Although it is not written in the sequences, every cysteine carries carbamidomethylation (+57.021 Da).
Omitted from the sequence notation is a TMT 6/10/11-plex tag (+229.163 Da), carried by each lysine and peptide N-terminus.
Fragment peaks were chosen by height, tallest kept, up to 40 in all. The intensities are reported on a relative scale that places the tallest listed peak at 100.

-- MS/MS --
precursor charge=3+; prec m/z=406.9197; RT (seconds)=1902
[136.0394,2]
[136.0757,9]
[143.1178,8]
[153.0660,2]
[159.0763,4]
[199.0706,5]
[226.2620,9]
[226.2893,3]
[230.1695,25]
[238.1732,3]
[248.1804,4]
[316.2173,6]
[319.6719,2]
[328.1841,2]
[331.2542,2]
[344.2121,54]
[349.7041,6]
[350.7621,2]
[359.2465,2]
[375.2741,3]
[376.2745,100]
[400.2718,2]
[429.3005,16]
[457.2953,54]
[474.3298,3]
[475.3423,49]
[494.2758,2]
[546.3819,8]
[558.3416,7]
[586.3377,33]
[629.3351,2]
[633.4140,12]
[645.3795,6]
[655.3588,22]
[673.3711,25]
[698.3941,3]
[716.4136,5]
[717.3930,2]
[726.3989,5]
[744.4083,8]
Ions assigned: y1 376.2745 | y2 475.3423 | y2 2+ 238.1732 | y3 546.3819 | y4 633.4140 | b1 344.2121 | b2 457.2953 | b3 586.3377 | b4 673.3711 | b5 744.4083 | y1-NH3 359.2465 | b4-H2O 655.3588 | b5-H2O 726.3989 | a1 316.2173 | a2 429.3005 | a3 558.3416 | a4 645.3795 | a5 716.4136 | SA internal 159.0763 | tag ion 230.1695
Assignment: NLESAVK - 0.99
Error: -1.0 ppm; Matched intensity: 86%; Bond coverage: 6 of 6; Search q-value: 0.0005; Source protein: Nck-associated protein 1 (NCKAP1, Q9Y2A7); Residues: 52-58

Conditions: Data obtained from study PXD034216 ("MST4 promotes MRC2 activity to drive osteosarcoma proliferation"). Taxon: Homo sapiens. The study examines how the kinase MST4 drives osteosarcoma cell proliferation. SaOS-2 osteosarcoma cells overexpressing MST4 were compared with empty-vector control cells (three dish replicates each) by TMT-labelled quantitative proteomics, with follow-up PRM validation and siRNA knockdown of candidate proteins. Sample details: strain: SaOS-2; material: osteosarcoma cells; tmt mix: MST4 overexpression and empty vector control, three replicates each. Digestion of the proteins employed trypsin. Which instrument and fragmentation? Orbitrap Fusion and HCD.